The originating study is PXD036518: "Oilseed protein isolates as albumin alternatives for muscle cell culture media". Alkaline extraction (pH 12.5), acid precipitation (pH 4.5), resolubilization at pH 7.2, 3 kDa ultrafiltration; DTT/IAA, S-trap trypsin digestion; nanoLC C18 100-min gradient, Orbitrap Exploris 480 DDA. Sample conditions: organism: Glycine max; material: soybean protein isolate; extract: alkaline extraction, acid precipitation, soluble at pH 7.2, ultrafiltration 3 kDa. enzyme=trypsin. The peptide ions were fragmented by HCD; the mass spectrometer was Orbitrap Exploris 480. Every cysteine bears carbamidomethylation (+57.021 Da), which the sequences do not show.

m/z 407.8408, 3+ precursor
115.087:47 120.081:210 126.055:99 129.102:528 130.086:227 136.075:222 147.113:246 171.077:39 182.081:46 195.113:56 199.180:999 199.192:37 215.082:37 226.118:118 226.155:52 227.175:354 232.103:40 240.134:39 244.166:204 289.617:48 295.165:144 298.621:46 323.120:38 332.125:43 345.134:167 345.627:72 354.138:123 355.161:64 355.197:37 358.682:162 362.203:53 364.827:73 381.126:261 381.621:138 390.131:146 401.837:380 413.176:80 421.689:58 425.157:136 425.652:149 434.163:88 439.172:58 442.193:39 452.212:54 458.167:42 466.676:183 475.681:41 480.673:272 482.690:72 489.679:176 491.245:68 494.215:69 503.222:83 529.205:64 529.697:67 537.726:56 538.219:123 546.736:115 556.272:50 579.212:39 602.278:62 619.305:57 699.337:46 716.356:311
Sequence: ESYFVDAQPK and a calcium ion in place of two protons (+37.947 Da), position not fixed by the fragments
Confidence: probable, 90%
Next best: -
Fragment assignments: 147.113: y1+ | 244.166: y2+ | 298.621: y5++ | 421.689: y7++ | 503.222: y8++ | 546.736: y9++ | 364.827: y9+++ | 129.102: y1-H2O+ | 130.086: y1-NH3+ | 226.155: y2-H2O+ | 355.197: y3-NH3+ | 579.212: y5-NH3+ | 289.617: y5-H2O++ | 413.176: y7-NH3++ | 494.215: y8-H2O++ | 537.726: y9-H2O++ | 538.219: y9-NH3++ | 401.837: p-H2O+++ | 120.081: immonium F | 136.075: immonium Y